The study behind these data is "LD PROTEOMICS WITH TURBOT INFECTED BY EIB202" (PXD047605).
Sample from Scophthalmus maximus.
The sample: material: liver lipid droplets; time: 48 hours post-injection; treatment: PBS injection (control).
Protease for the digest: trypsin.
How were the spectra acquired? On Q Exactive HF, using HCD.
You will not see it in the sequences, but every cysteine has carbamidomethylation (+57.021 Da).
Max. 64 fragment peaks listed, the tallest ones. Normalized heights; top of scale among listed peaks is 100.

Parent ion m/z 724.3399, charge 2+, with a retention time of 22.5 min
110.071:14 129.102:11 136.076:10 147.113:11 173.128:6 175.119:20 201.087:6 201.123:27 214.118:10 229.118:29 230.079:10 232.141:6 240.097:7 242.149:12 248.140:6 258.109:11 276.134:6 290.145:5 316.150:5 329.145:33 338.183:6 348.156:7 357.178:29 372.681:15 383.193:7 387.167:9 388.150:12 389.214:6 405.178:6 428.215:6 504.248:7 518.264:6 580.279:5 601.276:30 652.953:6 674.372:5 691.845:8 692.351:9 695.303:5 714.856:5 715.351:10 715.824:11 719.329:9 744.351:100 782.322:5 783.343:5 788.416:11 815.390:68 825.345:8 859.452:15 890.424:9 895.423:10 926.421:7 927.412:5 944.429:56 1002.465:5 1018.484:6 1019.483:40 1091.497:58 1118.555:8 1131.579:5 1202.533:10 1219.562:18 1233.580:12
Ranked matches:
1) VEQFEAPEEVDR | 99%
Monoisotopic mass: 1446.6627 Da; Intensity explained: 61%; Backbone bonds with an ion: 9 of 11; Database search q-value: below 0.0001; Observed mass: 1446.665 Da; Residues the ladder does not order: V1-E2, P7-E8
Fragment annotation: y1 (175.119), y2 (290.145), y3 (389.214), y4 (518.264), y6 (744.351), y6 2+ (372.681), y7 (815.390), y8 (944.429), y9 (1091.497), y10 (1219.562), b2 (229.118), b3 (357.178), b4 (504.248), y8-H2O (926.421), y8-NH3 (927.412), y10-NH3 (1202.533), y10-H2O 2+ (601.276), a2 (201.123), precursor-NH3 2+ (715.824), internal-EA (201.087), internal-EQ-H2O (240.097), internal-QF-CO (248.140), internal-EQ (258.109), internal-QF (276.134), internal-FEA (348.156), internal-EQF-H2O (387.167), internal-EQF (405.178)
Probable co-eluting peptide: VNDVCANGDELIK, 2+, precursor 723.85. Ions: y1 (147.113), b2 (214.118), b3 (329.145), b4 (428.215), y6 (674.372), y7 (788.416), y8 (859.452), y9 (1019.483), y10 (1118.555), y11 (1233.580)